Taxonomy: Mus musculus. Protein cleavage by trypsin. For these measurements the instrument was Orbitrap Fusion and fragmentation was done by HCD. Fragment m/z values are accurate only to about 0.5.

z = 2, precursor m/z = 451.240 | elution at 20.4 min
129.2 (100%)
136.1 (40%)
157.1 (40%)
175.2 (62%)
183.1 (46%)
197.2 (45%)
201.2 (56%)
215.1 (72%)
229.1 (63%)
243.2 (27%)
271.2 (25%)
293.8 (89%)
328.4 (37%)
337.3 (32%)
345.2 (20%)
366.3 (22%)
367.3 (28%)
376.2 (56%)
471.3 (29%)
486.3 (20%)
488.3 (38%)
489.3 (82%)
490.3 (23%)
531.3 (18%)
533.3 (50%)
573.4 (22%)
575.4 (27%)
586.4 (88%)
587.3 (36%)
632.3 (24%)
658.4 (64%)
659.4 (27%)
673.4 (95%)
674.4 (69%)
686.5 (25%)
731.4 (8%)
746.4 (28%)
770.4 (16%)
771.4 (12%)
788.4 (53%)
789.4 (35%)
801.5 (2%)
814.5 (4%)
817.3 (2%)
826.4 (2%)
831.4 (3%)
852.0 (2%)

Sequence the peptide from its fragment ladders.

For the precursor at m/z 451.240 in charge state 2+, the neutral mass is 900.465 Da.

y series, read from the C-terminus, beginning at water plus a proton (19.018):
y1 175.2: +156.2 = R
y3 376.2: +201.0 = a gap that may be N + S (this step gives no order)
y4 489.3: +113.1 = L/I
y5 586.4: +97.1 = P
y6 673.4: +87.0 = S
y7 788.4: +115.0 = D
Interval from the last y ion to the full peptide (MH+): 113.1 = L/I

What the steps support is LDSPL<201.0>R; they leave the rest open. L = Leu or Ile.

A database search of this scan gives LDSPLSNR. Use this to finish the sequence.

The gap of 201.0 is SN, calculated 201.075.
Total: 900.466 Da calculated, 900.465 Da from the precursor.

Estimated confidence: almost certain
Peak identities:
ion	m/z
y1-H2O	157.1
y1	175.2
a2	201.2
b2	229.1
y2-H2O	271.2
y5²⁺	293.8
y6²⁺	337.3
y3	376.2
y4-H2O	471.3
y4	489.3
y4+i	490.3
y5	586.4
y5+i	587.3
y6	673.4
y7-H2O	770.4
y7	788.4